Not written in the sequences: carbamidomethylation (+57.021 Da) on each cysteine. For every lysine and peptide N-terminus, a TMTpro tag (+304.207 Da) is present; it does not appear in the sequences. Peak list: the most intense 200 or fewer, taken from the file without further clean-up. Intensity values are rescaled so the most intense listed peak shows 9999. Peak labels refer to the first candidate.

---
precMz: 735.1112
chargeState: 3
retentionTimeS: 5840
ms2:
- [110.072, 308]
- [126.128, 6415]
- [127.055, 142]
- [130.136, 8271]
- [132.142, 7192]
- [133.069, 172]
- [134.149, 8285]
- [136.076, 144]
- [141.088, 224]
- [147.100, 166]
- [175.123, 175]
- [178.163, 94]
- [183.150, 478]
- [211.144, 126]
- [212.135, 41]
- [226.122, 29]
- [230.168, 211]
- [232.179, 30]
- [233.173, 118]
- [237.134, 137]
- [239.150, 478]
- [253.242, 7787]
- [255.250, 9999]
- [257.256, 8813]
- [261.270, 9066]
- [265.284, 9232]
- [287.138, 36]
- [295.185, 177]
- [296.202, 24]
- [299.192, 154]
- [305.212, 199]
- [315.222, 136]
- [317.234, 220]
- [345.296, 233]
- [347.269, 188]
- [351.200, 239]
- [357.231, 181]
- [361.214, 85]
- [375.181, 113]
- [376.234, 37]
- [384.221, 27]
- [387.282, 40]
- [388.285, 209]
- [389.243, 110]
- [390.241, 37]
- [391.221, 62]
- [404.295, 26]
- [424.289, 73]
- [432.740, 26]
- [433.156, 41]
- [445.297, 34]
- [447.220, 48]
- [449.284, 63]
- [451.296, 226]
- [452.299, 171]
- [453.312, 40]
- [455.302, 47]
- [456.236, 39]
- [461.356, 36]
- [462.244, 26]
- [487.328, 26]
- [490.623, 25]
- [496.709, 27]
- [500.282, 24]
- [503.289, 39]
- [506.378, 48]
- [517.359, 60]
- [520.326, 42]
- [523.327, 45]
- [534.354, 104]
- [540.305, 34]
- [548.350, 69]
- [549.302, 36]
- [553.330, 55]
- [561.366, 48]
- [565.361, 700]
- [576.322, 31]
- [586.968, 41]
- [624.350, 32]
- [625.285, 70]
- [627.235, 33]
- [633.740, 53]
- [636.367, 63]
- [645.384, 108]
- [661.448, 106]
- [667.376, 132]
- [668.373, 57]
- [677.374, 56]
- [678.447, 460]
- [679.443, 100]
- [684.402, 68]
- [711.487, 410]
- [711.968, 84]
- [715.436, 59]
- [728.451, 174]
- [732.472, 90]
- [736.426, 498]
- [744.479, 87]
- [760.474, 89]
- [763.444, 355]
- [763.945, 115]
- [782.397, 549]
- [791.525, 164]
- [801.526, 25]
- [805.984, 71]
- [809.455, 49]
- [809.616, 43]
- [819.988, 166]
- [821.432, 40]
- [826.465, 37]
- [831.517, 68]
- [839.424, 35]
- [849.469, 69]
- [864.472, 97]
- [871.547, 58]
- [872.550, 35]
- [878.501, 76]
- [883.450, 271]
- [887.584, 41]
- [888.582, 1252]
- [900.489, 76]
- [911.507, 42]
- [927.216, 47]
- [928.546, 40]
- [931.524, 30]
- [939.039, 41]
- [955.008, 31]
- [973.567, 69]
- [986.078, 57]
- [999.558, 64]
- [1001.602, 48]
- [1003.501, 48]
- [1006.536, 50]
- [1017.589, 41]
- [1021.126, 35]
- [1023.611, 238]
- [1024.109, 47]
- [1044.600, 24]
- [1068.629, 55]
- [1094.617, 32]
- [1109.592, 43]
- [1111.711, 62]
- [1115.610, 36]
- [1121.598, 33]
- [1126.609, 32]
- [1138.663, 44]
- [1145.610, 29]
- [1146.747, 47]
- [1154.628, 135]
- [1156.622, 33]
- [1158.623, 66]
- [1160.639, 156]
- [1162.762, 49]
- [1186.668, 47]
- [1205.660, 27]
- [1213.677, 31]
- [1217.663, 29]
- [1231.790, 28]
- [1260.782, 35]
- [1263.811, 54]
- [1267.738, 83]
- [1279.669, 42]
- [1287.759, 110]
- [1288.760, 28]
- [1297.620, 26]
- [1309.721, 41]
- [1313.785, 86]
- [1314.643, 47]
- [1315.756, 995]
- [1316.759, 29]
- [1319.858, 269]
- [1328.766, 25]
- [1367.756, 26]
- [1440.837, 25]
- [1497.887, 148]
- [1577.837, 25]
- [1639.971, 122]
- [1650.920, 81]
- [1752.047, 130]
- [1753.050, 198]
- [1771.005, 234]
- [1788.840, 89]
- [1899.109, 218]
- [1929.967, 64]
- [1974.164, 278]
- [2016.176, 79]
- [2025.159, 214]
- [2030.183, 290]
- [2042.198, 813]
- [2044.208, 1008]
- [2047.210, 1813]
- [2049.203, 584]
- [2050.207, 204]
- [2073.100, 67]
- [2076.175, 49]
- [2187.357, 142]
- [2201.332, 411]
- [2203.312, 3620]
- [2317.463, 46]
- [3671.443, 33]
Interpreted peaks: y2 +NK = 565.361, y3 +I = 678.447, y4 +I = 791.525, y5 +P = 888.582, y10 = 1752.047, b2 +FT = 553.330, b3 +N = 667.376, b4 +D = 782.397, b5 +T = 883.450, b6 +K = 1315.756, b8^2 +PI = 763.444, b9^2 +I = 819.988, y5-NH3 = 871.547, y8-NH3^2 = 760.474, a1 = 424.289, a6 = 1287.759, precursor = 2203.312, tag ion = 305.212, tag reporter = 126.128, tag reporter = 130.136, tag reporter = 132.142, tag reporter = 134.149, b3 iso1 = 668.373, b8^2 iso1 = 763.945, y5-NH3 iso1 = 872.550, a6 iso1 = 1288.760, b6 iso1 = 1316.759, y10 iso1 = 1753.050
Best hit: FTNDTKPIINK (very likely)
Molecular formula: C82[13C]21H170N18[15N]6O27
Theoretical neutral mass: 2202.3194 Da
Precursor error: -3.5 ppm
Organism: Cricetulus griseus
Order not shown by the fragments: N10-K11

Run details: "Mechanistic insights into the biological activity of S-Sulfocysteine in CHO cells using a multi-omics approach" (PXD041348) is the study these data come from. Derived from Cricetulus griseus. Recorded for this sample: run type: fraction series; strain: CHO-K1 GS; material: cells; extract: tryptic peptides, high pH reversed-phase fraction; fraction: fraction 4. Digestion was done with trypsin. Instrument for these spectra: timsTOF Pro.